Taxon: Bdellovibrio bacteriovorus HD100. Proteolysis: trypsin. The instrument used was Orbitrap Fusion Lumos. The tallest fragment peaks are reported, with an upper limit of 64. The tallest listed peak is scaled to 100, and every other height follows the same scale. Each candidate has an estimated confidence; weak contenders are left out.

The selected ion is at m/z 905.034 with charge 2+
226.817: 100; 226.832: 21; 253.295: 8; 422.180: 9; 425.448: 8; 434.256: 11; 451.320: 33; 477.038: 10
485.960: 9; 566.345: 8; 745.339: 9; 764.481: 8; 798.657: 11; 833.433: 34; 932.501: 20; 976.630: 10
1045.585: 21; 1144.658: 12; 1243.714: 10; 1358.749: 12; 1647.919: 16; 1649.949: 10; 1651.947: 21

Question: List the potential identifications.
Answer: [+304.2071]-ELGNDVLVVDK[+304.2071]
Confidence in the match: 99%

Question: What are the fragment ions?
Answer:
b5	833.43
y1	451.32
b7	1045.59
b6	932.50
b8	1144.66
b10	1358.75
b1	434.26
y6	976.63
b9	1243.71
y4	764.48
y2	566.35

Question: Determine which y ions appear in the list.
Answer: y1, y2, y4 and y6.

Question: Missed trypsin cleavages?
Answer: None.

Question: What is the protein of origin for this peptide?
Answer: Probable ATP-binding protein YbiT (Bd3637, Q6MHB3), residues 336 to 346.